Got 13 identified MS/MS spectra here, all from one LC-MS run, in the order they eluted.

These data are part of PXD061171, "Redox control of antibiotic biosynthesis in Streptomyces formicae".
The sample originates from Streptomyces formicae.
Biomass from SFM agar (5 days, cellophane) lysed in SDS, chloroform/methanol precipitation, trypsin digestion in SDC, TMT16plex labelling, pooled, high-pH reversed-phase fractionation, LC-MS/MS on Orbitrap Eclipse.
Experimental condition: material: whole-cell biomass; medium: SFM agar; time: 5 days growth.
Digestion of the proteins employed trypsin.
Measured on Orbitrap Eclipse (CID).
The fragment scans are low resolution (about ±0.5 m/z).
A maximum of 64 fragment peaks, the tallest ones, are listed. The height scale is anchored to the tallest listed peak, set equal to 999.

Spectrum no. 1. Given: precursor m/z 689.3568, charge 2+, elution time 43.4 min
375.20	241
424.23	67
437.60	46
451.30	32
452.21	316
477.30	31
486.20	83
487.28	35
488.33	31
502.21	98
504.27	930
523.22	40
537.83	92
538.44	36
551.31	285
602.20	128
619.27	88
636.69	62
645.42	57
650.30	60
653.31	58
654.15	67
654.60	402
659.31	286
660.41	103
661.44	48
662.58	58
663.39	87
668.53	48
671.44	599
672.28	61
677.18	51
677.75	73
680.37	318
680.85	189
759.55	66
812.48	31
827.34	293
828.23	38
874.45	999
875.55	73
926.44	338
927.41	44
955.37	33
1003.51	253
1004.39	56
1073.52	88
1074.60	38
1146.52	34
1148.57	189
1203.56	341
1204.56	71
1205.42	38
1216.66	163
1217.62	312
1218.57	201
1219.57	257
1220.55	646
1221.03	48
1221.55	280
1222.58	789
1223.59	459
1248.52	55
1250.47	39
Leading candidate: [+304.2071]-FVHADEAER
Confidence: 0.99
Other contenders: none found
Molecular formula: C54[13C]7H93N15[15N]2O19; Calculated mass: 1376.7009 Da; Precursor mass error: -1.4 ppm; Source protein: Enoyl-CoA hydratase (KY5_1755c, A0A291Q5L4)
Annotated peaks:
| m/z | ion |
|---|---|
| 375.20 | y3 |
| 504.27 | y4 |
| 619.27 | y5 |
| 827.34 | y7 |
| 926.44 | y8 |
| 452.21 | b1 |
| 551.31 | b2 |
| 759.55 | b4 |
| 874.45 | b5 |
| 1003.51 | b6 |
| 502.21 | b6++ |
| 537.83 | b7++ |
| 1203.56 | b8 |
| 486.20 | y4-H2O |
| 424.23 | a1 |
| 602.20 | y5-NH3 or b8++ |
| 680.37 | prec-H2O++ |
| 828.23 | y7 13C |
| 875.55 | b5 13C |
| 927.41 | y8 13C |
| 1004.39 | b6 13C |
| 1204.56 | b8 13C |

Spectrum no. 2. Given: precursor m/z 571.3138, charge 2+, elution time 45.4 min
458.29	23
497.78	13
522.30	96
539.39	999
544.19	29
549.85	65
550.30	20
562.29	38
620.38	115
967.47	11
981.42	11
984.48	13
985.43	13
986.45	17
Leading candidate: [+304.2071]-TVDSLM[+15.9949]R
Confidence: 0.90
Other contenders: none found
Molecular formula: C41[13C]7H85N11[15N]2O16S; Calculated mass: 1140.6133 Da; Precursor mass error: -0.3 ppm; Source protein: 30S ribosomal protein S10 (rpsJ, A0ABY3WJH0)
Annotated peaks:
| m/z | ion |
|---|---|
| 522.30 | y4 |
| 620.38 | b3 |
| 967.47 | b6 |
| 562.29 | prec-H2O++ |

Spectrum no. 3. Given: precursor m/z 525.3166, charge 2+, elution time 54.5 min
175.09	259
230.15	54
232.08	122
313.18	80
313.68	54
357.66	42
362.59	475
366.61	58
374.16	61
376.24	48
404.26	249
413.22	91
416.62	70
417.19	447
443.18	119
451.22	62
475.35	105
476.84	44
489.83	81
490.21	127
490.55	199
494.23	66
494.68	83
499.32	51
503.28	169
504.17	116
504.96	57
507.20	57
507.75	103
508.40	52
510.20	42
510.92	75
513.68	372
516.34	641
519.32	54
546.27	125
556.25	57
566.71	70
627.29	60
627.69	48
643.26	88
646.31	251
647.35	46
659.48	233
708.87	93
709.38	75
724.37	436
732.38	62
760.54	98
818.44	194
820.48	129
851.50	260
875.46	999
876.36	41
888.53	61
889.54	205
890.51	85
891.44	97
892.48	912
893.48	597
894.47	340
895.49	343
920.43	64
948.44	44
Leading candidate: [+304.2071]-VAALTDR
Confidence: 0.98
Other contenders: none found
Molecular formula: C39[13C]7H81N11[15N]2O14; Calculated mass: 1048.6201 Da; Precursor mass error: -1.4 ppm; Source protein: DNA-binding response regulator, LuxR family (KY5_4408c, A0A291QD36)
Annotated peaks:
| m/z | ion |
|---|---|
| 175.09 | y1 |
| 646.31 | y6 |
| 404.26 | b1 |
| 475.35 | b2 |
| 546.27 | b3 |
| 659.48 | b4 |
| 760.54 | b5 |
| 875.46 | b6 |
| 374.16 | y3-NH3 |
| 376.24 | a1 |
| 516.34 | prec-H2O++ |
| 647.35 | y6 13C |
| 876.36 | b6 13C |

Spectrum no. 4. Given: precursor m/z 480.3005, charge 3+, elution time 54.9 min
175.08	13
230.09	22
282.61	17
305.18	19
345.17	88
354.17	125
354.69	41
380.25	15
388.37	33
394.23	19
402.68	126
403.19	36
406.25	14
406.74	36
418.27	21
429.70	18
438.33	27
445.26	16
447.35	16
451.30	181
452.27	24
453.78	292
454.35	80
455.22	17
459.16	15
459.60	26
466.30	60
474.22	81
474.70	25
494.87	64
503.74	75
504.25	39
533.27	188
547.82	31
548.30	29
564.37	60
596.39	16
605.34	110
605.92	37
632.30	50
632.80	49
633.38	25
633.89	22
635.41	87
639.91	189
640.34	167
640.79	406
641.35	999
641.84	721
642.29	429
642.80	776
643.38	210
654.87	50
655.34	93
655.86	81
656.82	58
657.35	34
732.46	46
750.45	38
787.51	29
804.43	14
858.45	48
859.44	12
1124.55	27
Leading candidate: [+304.2071]-LDRDALK[+304.2071]
Confidence: 0.98
Other contenders: none found
Molecular formula: C51[13C]14H113N13[15N]4O18; Calculated mass: 1437.8801 Da; Precursor mass error: -0.3 ppm; Source protein: Peptidase M6-like domain-containing protein (KY5_8028c, A0A291QND1)
Annotated peaks:
| m/z | ion |
|---|---|
| 451.30 | y1 |
| 564.37 | y2 |
| 635.41 | y3 |
| 750.45 | y4 |
| 453.78 | y5++ |
| 418.27 | b1 |
| 533.27 | b2 |
| 345.17 | b3++ |
| 804.43 | b4 |
| 402.68 | b4++ |
| 438.33 | b5++ |
| 494.87 | b6++ |
| 732.46 | y4-H2O |
| 858.45 | b5-NH3 |
| 474.22 | prec-H2O+++ |
| 452.27 | y1 13C |
| 859.44 | b5-NH3 13C |

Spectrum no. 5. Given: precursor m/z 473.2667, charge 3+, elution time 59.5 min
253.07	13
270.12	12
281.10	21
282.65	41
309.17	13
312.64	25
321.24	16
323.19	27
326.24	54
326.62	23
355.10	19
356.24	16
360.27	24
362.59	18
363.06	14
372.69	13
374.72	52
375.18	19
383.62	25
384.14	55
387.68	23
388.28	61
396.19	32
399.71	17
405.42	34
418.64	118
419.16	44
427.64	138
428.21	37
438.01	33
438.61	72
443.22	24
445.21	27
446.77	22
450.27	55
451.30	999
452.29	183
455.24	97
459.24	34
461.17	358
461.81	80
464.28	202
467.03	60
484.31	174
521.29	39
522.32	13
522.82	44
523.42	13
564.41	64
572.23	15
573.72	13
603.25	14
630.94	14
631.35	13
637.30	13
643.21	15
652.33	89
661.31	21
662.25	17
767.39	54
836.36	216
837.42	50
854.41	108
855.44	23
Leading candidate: [+304.2071]-DTMDSLK[+304.2071]
Confidence: 0.99
Other contenders: none found
Molecular formula: C48[13C]14H106N10[15N]4O20S; Calculated mass: 1416.7780 Da; Precursor mass error: +0.2 ppm; Source protein: CsbD-like domain-containing protein (KY5_0883, A0A291Q2C5)
Annotated peaks:
| m/z | ion |
|---|---|
| 451.30 | y1 |
| 564.41 | y2 |
| 326.24 | y3++ |
| 521.29 | b2 |
| 652.33 | b3 |
| 767.39 | b4 |
| 854.41 | b5 |
| 427.64 | b5++ |
| 484.31 | b6++ |
| 836.36 | b5-H2O |
| 418.64 | b5-H2O++ |
| 452.29 | y1 13C |
| 522.32 | b2 13C |
| 837.42 | b5-H2O 13C |
| 855.44 | b5 13C |

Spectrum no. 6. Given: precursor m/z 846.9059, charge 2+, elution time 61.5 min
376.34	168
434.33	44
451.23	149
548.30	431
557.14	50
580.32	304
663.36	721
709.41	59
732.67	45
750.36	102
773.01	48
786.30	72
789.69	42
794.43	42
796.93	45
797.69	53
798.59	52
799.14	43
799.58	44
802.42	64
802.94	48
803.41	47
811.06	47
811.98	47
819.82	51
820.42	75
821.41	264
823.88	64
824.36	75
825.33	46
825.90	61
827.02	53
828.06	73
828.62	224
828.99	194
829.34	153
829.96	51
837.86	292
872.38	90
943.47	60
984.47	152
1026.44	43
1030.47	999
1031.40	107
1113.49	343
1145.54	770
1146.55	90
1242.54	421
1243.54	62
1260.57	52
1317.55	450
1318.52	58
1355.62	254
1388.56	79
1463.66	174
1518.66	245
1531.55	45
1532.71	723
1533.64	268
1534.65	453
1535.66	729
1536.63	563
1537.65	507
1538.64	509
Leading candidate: [+304.2071]-AGDDSAYEELYR
Confidence: 0.99
Other contenders: none found
Molecular formula: C67[13C]7H110N16[15N]2O27; Calculated mass: 1691.7963 Da; Precursor mass error: +0.5 ppm; Source protein: Glycosyl hydrolase family 98 putative carbohydrate-binding module domain-containing protein (KY5_3853, A0A291QAY6)
Annotated peaks:
| m/z | ion |
|---|---|
| 451.23 | y3 |
| 580.32 | y4 |
| 709.41 | y5 |
| 872.38 | y6 |
| 943.47 | y7 |
| 1030.47 | y8 |
| 1145.54 | y9 |
| 1260.57 | y10 |
| 1317.55 | y11 |
| 376.34 | b1 |
| 548.30 | b3 |
| 663.36 | b4 |
| 750.36 | b5 |
| 821.41 | b6 |
| 984.47 | b7 |
| 1113.49 | b8 |
| 1242.54 | b9 |
| 1355.62 | b10 |
| 1518.66 | b11 |
| 434.33 | y3-NH3 |
| 837.86 | prec-H2O++ |
| 1031.40 | y8 13C |
| 1146.55 | y9 13C |
| 1318.52 | y11 13C |

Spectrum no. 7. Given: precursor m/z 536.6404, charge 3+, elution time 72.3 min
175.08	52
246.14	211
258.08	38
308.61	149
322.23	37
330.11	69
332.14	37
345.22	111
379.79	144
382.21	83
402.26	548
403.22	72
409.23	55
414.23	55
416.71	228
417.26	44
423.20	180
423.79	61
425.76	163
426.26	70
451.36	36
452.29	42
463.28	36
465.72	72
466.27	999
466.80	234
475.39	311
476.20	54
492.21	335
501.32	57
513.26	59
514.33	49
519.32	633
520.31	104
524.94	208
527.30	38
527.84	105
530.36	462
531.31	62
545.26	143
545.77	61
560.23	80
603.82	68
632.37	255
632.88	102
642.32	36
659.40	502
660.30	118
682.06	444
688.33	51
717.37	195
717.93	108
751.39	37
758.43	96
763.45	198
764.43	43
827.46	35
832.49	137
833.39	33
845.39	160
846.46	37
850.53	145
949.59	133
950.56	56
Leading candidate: [+304.2071]-TIPFSVEQGVAR
Confidence: 0.99
Other contenders: none found
Molecular formula: C66[13C]7H119N17[15N]2O21; Calculated mass: 1606.9003 Da; Precursor mass error: -0.6 ppm; Source protein: Putative peptidase (KY5_7738, A0A291QML6)
Annotated peaks:
| m/z | ion |
|---|---|
| 175.08 | y1 |
| 246.14 | y2 |
| 345.22 | y3 |
| 402.26 | y4 |
| 530.36 | y5 |
| 659.40 | y6 |
| 330.11 | y6++ |
| 758.43 | y7 |
| 379.79 | y7++ |
| 845.39 | y8 |
| 423.20 | y8++ |
| 545.26 | y10++ |
| 519.32 | b2 |
| 763.45 | b4 |
| 382.21 | b4++ |
| 850.53 | b5 |
| 425.76 | b5++ |
| 949.59 | b6 |
| 475.39 | b6++ |
| 603.82 | b8++ |
| 632.37 | b9++ |
| 682.06 | b10++ |
| 717.37 | b11++ |
| 513.26 | y5-NH3 |
| 642.32 | y6-NH3 |
| 827.46 | y8-H2O |
| 501.32 | b2-H2O |
| 832.49 | b5-H2O |
| 466.27 | b6-H2O++ |
| 403.22 | y4 13C |
| 520.31 | b2 13C |
| 531.31 | y5 13C |
| 660.30 | y6 13C |
| 764.43 | b4 13C |
| 833.39 | b5-H2O 13C |
| 846.46 | y8 13C |
| 950.56 | b6 13C |

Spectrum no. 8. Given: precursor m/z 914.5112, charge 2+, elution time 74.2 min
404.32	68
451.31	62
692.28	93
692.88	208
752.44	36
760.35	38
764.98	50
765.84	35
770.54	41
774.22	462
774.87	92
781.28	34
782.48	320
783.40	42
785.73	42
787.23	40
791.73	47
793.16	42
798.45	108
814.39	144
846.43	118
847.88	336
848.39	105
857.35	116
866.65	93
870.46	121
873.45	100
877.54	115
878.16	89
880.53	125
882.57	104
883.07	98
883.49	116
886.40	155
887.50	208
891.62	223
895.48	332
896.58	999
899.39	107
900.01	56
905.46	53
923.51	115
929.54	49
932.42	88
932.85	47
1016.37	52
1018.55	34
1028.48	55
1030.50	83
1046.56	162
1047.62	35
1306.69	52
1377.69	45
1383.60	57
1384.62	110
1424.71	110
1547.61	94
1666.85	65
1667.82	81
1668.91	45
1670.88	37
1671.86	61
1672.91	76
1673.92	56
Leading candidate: [+304.2071]-VSSGYTFPYAK[+304.2071]
Confidence: 0.90
Other contenders: none found
Molecular formula: C74[13C]14H132N14[15N]4O23; Calculated mass: 1827.0064 Da; Precursor mass error: +0.8 ppm; Source protein: Htaa domain-containing protein (KY5_2268c, A0A291Q6Z4)
Annotated peaks:
| m/z | ion |
|---|---|
| 451.31 | y1 |
| 782.48 | y4 |
| 929.54 | y5 |
| 1030.50 | y6 |
| 1424.71 | y10 |
| 404.32 | b1 |
| 798.45 | b5 |
| 899.39 | b6 |
| 1046.56 | b7 |
| 1306.69 | b9 |
| 1377.69 | b10 |
| 1028.48 | b7-H2O |
| 770.54 | a5 |
| 1018.55 | a7 |
| 905.46 | prec-H2O++ |
| 783.40 | y4 13C |
| 1047.62 | b7 13C |

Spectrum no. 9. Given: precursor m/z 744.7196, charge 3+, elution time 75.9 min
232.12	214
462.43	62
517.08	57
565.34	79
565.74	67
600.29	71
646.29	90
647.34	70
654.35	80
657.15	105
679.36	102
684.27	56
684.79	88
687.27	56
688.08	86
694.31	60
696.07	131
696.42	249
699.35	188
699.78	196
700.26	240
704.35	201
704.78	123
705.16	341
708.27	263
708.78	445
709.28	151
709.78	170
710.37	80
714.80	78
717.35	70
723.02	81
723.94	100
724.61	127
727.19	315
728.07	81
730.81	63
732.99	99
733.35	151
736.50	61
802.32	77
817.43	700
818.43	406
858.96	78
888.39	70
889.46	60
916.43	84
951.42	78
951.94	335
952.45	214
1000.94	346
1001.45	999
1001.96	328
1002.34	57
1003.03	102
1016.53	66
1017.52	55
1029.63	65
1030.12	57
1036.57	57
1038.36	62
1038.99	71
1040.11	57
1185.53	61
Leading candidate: [+304.2071]-GNLDLPNTSQEIEDAVGR
Confidence: 0.90
Other contenders: none found
Molecular formula: C87[13C]7H155N25[15N]2O35; Calculated mass: 2231.1354 Da; Precursor mass error: +0.7 ppm; Source protein: Integral membrane protein (KY5_7832, A0A291QLY3)
Annotated peaks:
| m/z | ion |
|---|---|
| 232.12 | y2 |
| 517.08 | y5 |
| 646.29 | y6 |
| 888.39 | y8 |
| 1016.53 | y9 |
| 708.78 | y13++ |
| 704.35 | b4 |
| 817.43 | b5 |
| 916.43 | b14++ |
| 951.94 | b15++ |
| 1001.45 | b16++ |
| 1029.63 | b17++ |
| 699.35 | y13-H2O++ |
| 687.27 | b4-NH3 |
| 818.43 | b5 13C |

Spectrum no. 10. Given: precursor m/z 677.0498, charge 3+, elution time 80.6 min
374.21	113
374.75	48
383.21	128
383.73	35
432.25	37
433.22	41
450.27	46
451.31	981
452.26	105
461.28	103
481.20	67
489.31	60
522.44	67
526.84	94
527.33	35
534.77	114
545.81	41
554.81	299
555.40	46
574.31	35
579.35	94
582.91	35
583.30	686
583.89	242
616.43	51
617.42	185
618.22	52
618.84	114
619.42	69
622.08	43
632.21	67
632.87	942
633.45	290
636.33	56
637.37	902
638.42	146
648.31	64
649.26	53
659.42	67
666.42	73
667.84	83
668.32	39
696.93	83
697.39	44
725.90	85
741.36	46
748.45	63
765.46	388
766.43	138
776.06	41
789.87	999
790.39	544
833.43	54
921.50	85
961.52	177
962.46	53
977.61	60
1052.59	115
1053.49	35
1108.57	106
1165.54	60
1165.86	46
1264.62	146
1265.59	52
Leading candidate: [+304.2071]-QALSEQFGVQWK[+304.2071]
Confidence: 0.99
Other contenders: none found
Molecular formula: C81[13C]14H147N19[15N]4O25; Calculated mass: 2028.1290 Da; Precursor mass error: -0.7 ppm; Source protein: DNA polymerase III subunit gamma/tau (dnaX, A0A291QBS3)
Annotated peaks:
| m/z | ion |
|---|---|
| 451.31 | y1 |
| 637.37 | y2 |
| 765.46 | y3 |
| 383.21 | y3++ |
| 921.50 | y5 |
| 461.28 | y5++ |
| 534.77 | y6++ |
| 433.22 | b1 |
| 617.42 | b3 |
| 833.43 | b5 |
| 961.52 | b6 |
| 1108.57 | b7 |
| 554.81 | b7++ |
| 1165.54 | b8 |
| 583.30 | b8++ |
| 1264.62 | b9 |
| 632.87 | b9++ |
| 696.93 | b10++ |
| 789.87 | b11++ |
| 619.42 | y2-H2O |
| 748.45 | y3-NH3 |
| 545.81 | b7-H2O++ |
| 574.31 | b8-H2O++ |
| 452.26 | y1 13C |
| 618.22 | b3 13C |
| 638.42 | y2 13C |
| 766.43 | y3 13C |
| 962.46 | b6 13C |
| 1265.59 | b9 13C |

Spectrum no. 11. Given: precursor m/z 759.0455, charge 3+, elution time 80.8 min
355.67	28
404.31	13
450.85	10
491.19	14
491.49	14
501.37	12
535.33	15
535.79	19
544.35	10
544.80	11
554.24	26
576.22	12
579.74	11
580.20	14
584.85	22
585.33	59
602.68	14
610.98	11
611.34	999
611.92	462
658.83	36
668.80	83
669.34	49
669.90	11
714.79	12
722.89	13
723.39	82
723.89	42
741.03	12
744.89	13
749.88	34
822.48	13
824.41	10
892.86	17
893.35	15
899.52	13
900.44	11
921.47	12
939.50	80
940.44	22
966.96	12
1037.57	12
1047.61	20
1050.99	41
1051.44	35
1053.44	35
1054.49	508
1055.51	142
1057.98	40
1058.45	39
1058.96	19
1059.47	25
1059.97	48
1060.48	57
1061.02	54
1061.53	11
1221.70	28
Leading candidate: [+304.2071]-WFGEDDPWVERPNPAR
Confidence: 0.99
Other contenders: none found
Molecular formula: C98[13C]7H148N26[15N]2O29; Calculated mass: 2274.1143 Da; Precursor mass error: +0.2 ppm
Annotated peaks:
| m/z | ion |
|---|---|
| 554.24 | y5 |
| 355.67 | y6++ |
| 1221.70 | y10 |
| 611.34 | y10++ |
| 668.80 | y11++ |
| 939.50 | b5 |
| 1054.49 | b6 |
| 1050.99 | b15++ |
| 940.44 | b5 13C |
| 1055.51 | b6 13C |

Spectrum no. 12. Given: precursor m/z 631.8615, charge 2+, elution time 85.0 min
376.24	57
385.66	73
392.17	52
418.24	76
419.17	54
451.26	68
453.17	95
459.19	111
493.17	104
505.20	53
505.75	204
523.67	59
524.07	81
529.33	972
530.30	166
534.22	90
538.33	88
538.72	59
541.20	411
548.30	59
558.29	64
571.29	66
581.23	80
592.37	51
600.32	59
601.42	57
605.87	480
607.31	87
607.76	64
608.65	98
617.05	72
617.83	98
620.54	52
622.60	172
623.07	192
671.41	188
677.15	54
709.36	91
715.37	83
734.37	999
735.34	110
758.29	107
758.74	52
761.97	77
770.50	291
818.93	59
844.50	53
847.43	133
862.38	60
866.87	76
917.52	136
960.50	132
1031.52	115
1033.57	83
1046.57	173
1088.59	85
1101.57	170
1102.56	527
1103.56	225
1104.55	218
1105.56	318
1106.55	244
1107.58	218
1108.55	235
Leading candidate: [+304.2071]-GWADLLAGR
Confidence: 0.99
Other contenders: none found
Molecular formula: C51[13C]7H92N14[15N]2O15; Calculated mass: 1261.7104 Da; Precursor mass error: -1.5 ppm; Source protein: Lysophospholipase L1-related esterase (KY5_0399, A0A291Q1M8)
Annotated peaks:
| m/z | ion |
|---|---|
| 529.33 | y5 |
| 715.37 | y7 |
| 451.26 | y8++ |
| 548.30 | b2 |
| 734.37 | b4 |
| 847.43 | b5 |
| 960.50 | b6 |
| 1031.52 | b7 |
| 1088.59 | b8 |
| 623.07 | prec-H2O++ |
| 735.34 | b4 13C |

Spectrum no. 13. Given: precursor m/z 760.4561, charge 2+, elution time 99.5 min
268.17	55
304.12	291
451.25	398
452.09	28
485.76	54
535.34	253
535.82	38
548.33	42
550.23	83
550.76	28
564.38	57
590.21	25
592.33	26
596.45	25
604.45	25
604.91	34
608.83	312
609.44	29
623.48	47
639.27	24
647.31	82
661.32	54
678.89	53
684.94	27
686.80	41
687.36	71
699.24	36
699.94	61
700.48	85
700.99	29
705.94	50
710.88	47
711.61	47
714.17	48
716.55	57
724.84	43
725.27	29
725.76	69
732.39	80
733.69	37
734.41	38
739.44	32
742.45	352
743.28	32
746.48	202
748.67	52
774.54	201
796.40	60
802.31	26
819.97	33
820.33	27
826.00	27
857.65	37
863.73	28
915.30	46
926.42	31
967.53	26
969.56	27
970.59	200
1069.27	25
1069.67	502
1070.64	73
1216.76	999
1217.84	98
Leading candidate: [+304.2071]-ALTALPVVFPST
Confidence: 0.99
Other contenders: none found
Molecular formula: C66[13C]7H119N13[15N]2O19; Calculated mass: 1518.8982 Da; Precursor mass error: -0.4 ppm; Source protein: Cytochrome P450 monooxygenase (KY5_8071c, A0A291QN04)
Annotated peaks:
| m/z | ion |
|---|---|
| 304.12 | y3 |
| 451.25 | y4 |
| 550.23 | y5 |
| 661.32 | b4 |
| 774.54 | b5 |
| 970.59 | b7 |
| 1069.67 | b8 |
| 1216.76 | b9 |
| 746.48 | y7 or a5 |
| 452.09 | y4 13C |
| 1070.64 | b8 13C |
| 1217.84 | b9 13C |